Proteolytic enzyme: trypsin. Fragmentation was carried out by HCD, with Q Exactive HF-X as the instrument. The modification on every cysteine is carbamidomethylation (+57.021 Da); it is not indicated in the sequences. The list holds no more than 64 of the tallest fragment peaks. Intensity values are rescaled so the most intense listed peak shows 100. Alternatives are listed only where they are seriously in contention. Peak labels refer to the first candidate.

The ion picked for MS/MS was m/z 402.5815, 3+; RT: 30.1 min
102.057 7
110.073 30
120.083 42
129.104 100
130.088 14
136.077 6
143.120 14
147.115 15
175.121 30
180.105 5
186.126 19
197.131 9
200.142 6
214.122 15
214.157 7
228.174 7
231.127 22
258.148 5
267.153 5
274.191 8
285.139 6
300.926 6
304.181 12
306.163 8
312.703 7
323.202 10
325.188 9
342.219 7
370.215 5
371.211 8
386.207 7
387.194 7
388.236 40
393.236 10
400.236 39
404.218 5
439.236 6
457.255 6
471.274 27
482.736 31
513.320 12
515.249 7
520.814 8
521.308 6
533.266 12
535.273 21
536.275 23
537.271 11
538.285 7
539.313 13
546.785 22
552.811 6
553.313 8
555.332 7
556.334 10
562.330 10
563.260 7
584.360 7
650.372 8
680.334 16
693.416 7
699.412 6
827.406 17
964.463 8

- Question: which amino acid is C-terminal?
  Arginine [R].

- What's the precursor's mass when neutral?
  1204.723 Da, which is the difference m/z − 1.00728 multiplied by 3.

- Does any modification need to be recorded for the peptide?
  No, none.

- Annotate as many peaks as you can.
  y1: 175.121
y3: 400.236
y4: 513.320
y5: 650.372
y9 2+: 539.313
b2: 228.174
b3: 342.219
b6: 693.416
b3-NH3: 325.188
imm. H: 110.073

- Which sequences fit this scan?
  KVNITHLPQR
ID confidence: secure, 99%

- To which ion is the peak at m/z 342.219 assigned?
  For m/z 342.219, the assignment is b3: the first 3 residues (KVN), charge 1+.

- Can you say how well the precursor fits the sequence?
  Calculation gives m/z 402.5753, hence an error of +15.4 ppm.